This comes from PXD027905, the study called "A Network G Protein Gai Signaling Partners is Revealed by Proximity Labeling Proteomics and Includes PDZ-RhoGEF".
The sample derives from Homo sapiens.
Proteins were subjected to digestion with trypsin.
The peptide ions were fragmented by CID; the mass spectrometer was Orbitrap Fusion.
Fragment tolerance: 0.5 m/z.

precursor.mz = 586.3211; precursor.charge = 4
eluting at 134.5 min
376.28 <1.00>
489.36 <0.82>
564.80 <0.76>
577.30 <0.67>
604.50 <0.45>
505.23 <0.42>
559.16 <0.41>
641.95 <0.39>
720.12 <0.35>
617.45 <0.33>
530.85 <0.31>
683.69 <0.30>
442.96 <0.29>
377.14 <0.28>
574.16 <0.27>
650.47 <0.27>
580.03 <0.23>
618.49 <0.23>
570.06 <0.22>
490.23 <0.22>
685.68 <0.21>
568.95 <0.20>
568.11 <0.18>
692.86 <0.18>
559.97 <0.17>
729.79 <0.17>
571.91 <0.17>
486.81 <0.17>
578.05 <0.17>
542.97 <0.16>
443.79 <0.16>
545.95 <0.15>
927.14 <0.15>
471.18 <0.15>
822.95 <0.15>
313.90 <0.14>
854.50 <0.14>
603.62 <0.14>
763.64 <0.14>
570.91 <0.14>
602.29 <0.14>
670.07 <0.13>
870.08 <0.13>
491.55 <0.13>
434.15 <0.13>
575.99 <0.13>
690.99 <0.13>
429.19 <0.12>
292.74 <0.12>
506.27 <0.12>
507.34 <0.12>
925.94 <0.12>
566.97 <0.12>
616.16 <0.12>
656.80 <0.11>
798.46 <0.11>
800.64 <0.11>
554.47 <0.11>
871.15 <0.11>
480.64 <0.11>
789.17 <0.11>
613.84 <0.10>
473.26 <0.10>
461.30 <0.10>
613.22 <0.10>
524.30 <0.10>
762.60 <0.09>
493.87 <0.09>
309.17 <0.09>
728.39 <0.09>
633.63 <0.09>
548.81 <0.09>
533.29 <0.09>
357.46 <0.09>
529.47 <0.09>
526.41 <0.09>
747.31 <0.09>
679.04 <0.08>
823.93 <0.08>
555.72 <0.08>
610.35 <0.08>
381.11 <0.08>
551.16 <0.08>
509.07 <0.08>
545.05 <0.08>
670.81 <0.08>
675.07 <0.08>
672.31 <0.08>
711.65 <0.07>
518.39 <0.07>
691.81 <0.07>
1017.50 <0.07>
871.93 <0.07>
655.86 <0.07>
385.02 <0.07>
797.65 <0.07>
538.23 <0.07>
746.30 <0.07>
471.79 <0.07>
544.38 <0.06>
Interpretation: (+229.16)-SSTPPGESYFGVSSLQLK(+229.16)
Conf.: 99%
PTMs: a TMT 6/10/11-plex tag on the N-terminus and a TMT 6/10/11-plex tag on K18
Mass error: -0.8 ppm
Explained intensity: 29%
Bonds covered: 9 of 17
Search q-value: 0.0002
Source protein: Serine/arginine repetitive matrix protein 2 (SRRM2, Q9UQ35)
Observed mass: 2341.255 Da
Residues the ladder does not order: S1-T3, P5-Y9, G11-V12, S14-L15
Assignments: {"y1+": 376.28, "y2+": 489.36, "y3+": 617.45, "y8++": 530.85, "y9++": 604.50, "b3+": 505.23, "b4+": 602.29, "b10++": 641.95, "b12++": 720.12, "b13++": 763.64, "y1+ isotope": 377.14, "y2+ isotope": 490.23, "b3+ isotope": 506.27}